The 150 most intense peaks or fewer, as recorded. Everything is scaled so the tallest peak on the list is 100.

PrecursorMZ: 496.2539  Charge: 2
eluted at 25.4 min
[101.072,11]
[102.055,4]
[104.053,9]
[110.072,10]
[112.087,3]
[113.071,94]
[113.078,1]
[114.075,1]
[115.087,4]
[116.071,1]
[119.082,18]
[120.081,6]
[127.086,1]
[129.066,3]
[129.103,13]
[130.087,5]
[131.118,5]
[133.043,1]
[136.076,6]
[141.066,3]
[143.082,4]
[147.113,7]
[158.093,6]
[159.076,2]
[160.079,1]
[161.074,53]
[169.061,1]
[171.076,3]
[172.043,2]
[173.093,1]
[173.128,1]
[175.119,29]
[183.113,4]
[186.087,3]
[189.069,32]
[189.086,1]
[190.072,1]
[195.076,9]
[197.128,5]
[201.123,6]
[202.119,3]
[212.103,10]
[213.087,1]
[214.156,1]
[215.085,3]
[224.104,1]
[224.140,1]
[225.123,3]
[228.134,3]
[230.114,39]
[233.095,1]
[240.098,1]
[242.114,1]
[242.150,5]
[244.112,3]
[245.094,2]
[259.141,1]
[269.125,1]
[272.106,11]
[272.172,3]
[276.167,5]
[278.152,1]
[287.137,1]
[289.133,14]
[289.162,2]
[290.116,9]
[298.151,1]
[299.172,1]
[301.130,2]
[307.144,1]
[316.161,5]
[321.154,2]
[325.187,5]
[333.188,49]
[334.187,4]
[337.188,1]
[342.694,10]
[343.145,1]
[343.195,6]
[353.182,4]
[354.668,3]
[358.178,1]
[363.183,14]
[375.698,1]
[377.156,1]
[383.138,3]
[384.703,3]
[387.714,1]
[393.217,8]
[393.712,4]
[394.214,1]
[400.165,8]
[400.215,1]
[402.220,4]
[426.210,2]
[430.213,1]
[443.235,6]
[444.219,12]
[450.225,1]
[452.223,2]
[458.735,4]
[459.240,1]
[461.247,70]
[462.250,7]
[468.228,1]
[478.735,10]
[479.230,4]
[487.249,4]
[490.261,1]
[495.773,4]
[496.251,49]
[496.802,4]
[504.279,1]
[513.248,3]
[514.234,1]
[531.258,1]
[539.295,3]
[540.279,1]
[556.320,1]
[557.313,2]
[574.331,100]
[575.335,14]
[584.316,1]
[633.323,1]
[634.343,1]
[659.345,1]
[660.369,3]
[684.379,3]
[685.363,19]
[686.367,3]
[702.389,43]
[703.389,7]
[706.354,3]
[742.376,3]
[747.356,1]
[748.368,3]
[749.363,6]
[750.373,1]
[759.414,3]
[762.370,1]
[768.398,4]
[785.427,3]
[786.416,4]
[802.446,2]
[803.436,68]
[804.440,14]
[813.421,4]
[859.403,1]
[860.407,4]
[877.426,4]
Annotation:
y1+ +R	175.119
y2+ +T	276.167
y3+ +G	333.188
y4+ +Q	461.247
y5+ +L	574.331
y6+ +Q	702.389
y7+ +T	803.436
y7++	402.220
b2+ +GM	189.069
b3+ +T	290.116
b5+ +QL	531.258
y1-NH3+	158.093
y2-NH3+	259.141
y3-NH3+	316.161
y4-H2O+	443.235
y4-NH3+	444.219
y5-H2O+	556.320
y6-H2O+	684.379
y6-NH3+	685.363
y6-H2O++	342.694
y7-H2O+	785.427
y7-NH3+	786.416
y7-H2O++	393.217
y7-NH3++	393.712
y8-H2O++	458.735
b3-H2O+	272.106
b4-H2O+	400.165
b5-H2O+	513.248
b5-NH3+	514.234
a2+	161.074
prec-H2O++	487.249
prec++	496.251
internal GT-H2O	141.066
internal GT	159.076
internal QG	186.087
internal TQ-CO	202.119
internal TQ-H2O	212.103
internal QL-CO	214.156
internal MT-H2O	215.085
internal TQ	230.114
internal MT	233.095
internal QL	242.150
internal QGT-H2O	269.125
internal QGT	287.137
internal LQG	299.172
internal TQL-H2O	325.187
internal TQL	343.195
imm(Q)	101.072
imm(M)	104.053
imm(R-NH3)	112.087
b2+ isotope	190.072
y7-NH3++ isotope	394.214
y8-H2O++ isotope	459.240
y4+ isotope	462.250
y5+ isotope	575.335
y6-NH3+ isotope	686.367
y6+ isotope	703.389
y7+ isotope	804.440
Proposed peptide: GMTQLQGTR
ID confidence: 0.99
Modified residues: none
Elemental formula: C39H70N14O14S
Monoisotopic mass: 990.4917 Da
Cleavages seen: 7 of 8
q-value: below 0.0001
From protein: Collagen alpha-3(VI) chain (COL6A3, P12111)
Position in protein: 2705-2713

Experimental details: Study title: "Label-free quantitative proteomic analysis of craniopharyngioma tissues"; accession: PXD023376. In terms of species, the sample is from Homo sapiens. Sample conditions: material: tumor tissue; clinical group: papillary craniopharyngioma. Digestion of the proteins employed trypsin. Data were collected with HCD fragmentation on Q Exactive Plus.